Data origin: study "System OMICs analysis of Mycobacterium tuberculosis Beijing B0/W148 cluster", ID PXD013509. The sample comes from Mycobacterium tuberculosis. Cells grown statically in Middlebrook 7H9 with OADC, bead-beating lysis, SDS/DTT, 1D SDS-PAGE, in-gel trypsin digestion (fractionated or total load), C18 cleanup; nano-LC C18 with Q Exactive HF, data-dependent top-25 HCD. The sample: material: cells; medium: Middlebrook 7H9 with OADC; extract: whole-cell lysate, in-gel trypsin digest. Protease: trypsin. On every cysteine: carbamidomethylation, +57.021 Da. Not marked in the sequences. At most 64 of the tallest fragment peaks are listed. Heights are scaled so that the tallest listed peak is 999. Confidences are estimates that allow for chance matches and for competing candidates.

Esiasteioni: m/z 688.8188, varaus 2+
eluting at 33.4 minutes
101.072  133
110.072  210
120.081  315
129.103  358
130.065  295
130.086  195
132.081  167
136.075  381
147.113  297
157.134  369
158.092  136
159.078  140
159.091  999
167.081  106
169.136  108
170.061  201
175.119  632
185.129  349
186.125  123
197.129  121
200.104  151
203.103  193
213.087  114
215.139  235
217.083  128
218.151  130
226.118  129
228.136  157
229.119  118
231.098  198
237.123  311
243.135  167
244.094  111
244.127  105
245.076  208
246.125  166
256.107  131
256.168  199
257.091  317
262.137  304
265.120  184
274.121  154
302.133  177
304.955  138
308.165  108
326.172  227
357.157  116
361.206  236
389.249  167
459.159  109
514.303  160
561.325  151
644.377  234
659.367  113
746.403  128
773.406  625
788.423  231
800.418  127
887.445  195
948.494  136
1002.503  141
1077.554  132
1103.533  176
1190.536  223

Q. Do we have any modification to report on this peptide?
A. No modifications to list.

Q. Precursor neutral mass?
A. Computed: 1375.623 Da. Method: (m/z − 1.00728) × 2.

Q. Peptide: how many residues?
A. Length: 12 residues.

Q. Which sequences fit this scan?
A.
1. WSTDNPDSIVDK (confident, 99%)

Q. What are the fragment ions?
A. 129.103 is y1-H2O, 130.086 is y1-NH3, 147.113 is y1, 159.091 is imm W, 244.127 is y2-H2O, 246.125 is a2, 256.107 is b2-H2O, 262.137 is y2, 274.121 is b2, 357.157 is b3-H2O, 361.206 is y3, 561.325 is y5, 773.406 is y7, 887.445 is y8, 1103.533 is y10, 1190.536 is y11

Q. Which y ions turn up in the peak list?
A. y1, y2, y3, y5, y7, y8, y10 and y11.

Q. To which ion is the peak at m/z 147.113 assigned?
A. m/z 147.113: y1, the last residue (K), charge 1+.

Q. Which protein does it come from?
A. Multifunctional 2-oxoglutarate metabolism enzyme (kgd, P9WIS5), residues 357 to 368.

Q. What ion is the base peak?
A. m/z 159.091 represents imm W, namely the immonium ion of tryptophan.